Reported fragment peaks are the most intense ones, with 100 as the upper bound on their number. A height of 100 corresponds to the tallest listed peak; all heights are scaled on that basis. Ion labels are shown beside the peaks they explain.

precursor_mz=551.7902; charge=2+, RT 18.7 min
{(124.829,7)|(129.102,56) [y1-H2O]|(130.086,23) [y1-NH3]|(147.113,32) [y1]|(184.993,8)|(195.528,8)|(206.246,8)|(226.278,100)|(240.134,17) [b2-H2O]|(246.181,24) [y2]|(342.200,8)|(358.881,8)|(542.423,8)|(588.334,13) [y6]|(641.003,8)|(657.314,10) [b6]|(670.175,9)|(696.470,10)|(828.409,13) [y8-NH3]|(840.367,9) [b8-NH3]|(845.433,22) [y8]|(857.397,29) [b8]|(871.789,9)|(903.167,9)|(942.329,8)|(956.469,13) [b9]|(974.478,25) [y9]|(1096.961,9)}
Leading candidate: KEQEAAAEVK 0.99
Modifications: none; Precursor error: -0.7 ppm; Intensity explained: 57%; Backbone bonds with an ion: 6 of 9; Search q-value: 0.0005; Protein: Suppressor of forked domain-containing protein (CHLRE_16g670300v5, A0A2K3CUA0); Residues: 256-265; Observed mass: 1101.566 Da; Order taken from the database: Q3-E4, A7-E8

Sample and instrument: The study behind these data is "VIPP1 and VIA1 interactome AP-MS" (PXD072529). The study's record names Synechocystis sp. PCC 6803 and Chlamydomonas reinhardtii. Recorded for this sample: extract: co-immunoprecipitation eluate, in-gel trypsin digest. The digest was prepared with trypsin. Fragmentation method: HCD.